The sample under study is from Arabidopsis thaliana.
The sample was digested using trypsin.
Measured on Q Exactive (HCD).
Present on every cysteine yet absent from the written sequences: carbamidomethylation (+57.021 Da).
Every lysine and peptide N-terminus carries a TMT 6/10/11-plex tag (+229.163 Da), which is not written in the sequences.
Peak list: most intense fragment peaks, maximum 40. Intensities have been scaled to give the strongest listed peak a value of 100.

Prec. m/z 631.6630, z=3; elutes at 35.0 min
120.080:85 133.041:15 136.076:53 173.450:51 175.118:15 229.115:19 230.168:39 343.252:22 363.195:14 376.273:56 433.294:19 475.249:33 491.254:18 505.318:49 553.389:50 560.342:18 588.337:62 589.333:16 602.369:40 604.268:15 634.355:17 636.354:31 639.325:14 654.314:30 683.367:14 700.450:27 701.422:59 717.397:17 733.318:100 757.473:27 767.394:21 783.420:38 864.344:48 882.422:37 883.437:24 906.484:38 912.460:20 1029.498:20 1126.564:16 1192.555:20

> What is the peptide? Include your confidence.
MNLIYFDLYQSTR [confident, 99%]

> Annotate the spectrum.
imm(F) 120.08
imm(Y) 136.08
y1 175.12
tag ion 230.17
y3 363.20
b2 475.25
y4 491.25
a3 560.34
b3 588.34
y5 654.31
b4 701.42
y6 767.39
y7 882.42
y8 1029.50
b7 1126.56
y9 1192.56

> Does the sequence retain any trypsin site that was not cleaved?
No site was missed.

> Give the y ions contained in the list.
y1, y3, y4, y5, y6, y7, y8 and y9.

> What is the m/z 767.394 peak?
At m/z 767.394 the ion is y6, which denotes the last 6 residues (LYQSTR), charge 1+.